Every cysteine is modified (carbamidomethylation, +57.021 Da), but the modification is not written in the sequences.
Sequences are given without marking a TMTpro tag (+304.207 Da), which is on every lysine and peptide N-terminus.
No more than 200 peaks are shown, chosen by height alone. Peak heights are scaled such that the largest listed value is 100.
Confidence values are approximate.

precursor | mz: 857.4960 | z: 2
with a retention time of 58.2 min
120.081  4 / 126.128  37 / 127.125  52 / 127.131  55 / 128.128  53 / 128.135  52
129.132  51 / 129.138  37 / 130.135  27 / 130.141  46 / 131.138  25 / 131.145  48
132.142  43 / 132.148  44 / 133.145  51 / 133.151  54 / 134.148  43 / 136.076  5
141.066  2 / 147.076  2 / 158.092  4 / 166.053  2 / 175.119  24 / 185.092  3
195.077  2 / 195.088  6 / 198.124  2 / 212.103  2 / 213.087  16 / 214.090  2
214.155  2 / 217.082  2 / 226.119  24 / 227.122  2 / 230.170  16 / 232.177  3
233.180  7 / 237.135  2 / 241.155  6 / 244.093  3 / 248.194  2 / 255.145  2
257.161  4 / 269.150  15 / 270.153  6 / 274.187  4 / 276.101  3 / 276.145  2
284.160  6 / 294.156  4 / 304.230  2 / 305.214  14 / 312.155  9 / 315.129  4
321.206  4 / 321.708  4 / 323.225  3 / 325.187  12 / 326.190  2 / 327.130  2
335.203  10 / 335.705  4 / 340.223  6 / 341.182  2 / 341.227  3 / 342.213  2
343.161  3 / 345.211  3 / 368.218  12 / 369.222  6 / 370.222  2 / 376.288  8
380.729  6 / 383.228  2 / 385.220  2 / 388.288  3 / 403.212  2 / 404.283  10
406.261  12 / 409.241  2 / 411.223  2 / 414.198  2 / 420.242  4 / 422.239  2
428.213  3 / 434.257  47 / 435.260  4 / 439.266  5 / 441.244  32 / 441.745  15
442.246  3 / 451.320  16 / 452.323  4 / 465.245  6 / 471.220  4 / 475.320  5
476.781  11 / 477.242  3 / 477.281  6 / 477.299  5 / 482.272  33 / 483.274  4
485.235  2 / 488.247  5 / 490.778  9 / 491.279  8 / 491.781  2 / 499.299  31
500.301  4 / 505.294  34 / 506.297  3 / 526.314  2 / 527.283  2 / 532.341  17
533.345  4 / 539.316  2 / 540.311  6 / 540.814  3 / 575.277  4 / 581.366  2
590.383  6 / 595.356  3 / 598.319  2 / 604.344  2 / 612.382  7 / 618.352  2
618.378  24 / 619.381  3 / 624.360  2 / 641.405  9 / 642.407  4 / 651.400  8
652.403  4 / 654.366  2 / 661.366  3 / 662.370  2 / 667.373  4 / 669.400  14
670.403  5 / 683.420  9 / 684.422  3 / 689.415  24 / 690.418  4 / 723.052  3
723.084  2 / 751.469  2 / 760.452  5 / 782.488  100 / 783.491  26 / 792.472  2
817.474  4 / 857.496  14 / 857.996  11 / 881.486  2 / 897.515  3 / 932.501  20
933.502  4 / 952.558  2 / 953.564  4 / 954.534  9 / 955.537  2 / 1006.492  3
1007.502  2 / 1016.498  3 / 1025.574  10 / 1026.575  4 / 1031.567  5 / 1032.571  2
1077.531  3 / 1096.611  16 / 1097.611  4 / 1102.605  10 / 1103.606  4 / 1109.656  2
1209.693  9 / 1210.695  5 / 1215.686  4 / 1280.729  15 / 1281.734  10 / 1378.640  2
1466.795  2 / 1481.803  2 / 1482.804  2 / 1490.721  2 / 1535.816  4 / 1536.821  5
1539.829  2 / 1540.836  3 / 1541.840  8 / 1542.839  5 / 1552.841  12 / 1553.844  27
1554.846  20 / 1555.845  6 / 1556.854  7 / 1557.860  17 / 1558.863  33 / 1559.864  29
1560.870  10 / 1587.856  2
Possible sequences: {"EALAAGDVALPQVR": 0.99}
Modified residues: only the fixed ones
Monoisotopic mass: 1712.9746 Da
Precursor error: +1.7 ppm
Explained intensity: 66%
Species: Rattus norvegicus
Order taken from the database: P11-Q12
What each peak is:
- y7, 782.488
- reporter ion, 127.131
- reporter ion, 133.151
- reporter ion, 128.128
- reporter ion, 127.125
- reporter ion, 128.135
- reporter ion, 133.145
- reporter ion, 129.132
- reporter ion, 131.145
- b1, 434.257
- reporter ion, 130.141
- reporter ion, 132.148
- reporter ion, 134.148
- reporter ion, 132.142
- reporter ion, 126.128
- reporter ion, 129.138
- b2, 505.294
- y4-NH3, 482.272
- y4, 499.299
- reporter ion, 130.135
- y7 isotope, 783.491
- reporter ion, 131.138
- y1, 175.119
- b3, 618.378
- int. PQ, 226.119
- b4, 689.415
- b7, 932.501
- y11, 1096.611
- y13, 1280.729
- intact tag, 305.214
- precursor++, 857.496
- int. PQV, 325.187
- a1, 406.261
- precursor++ isotope, 857.996
- b9, 1102.605
- y10, 1025.574
- y13 isotope, 1281.734
- y9, 954.534
- y6, 683.420
- y12, 1209.693
- y5, 612.382
- a3, 590.383
- a2, 477.299
- b8, 1031.567
- y12 isotope, 1210.695
- b5, 760.452
- y11 isotope, 1097.611
- b6, 817.474
- b4 isotope, 690.418
- y1-NH3, 158.092
- b7 isotope, 933.502
- y2-NH3, 257.161
- y4 isotope, 500.301
- b9 isotope, 1103.606
- b1 isotope, 435.260
- y10 isotope, 1026.575
- y2, 274.187
- int. AAGD, 315.129
- y4-NH3 isotope, 483.274
- b10, 1215.686
- y5-NH3, 595.356
- y6 isotope, 684.422
- y8, 897.515
- b3 isotope, 619.381
- int. AGD, 244.093
- b2 isotope, 506.297
- int. AGDV, 343.161
- int. PQ-CO, 198.124
- b8 isotope, 1032.571
- y9 isotope, 955.537
- int. PQV isotope, 326.190
- y3-NH3, 385.220
- int. PQ isotope, 227.122

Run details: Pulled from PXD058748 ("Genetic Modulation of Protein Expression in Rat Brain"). Material from Rattus norvegicus was analysed. Sample details: material: whole brain. Enzymatic digestion was performed using trypsin. Mass spectrometer: Orbitrap Fusion. Fragmentation method: HCD.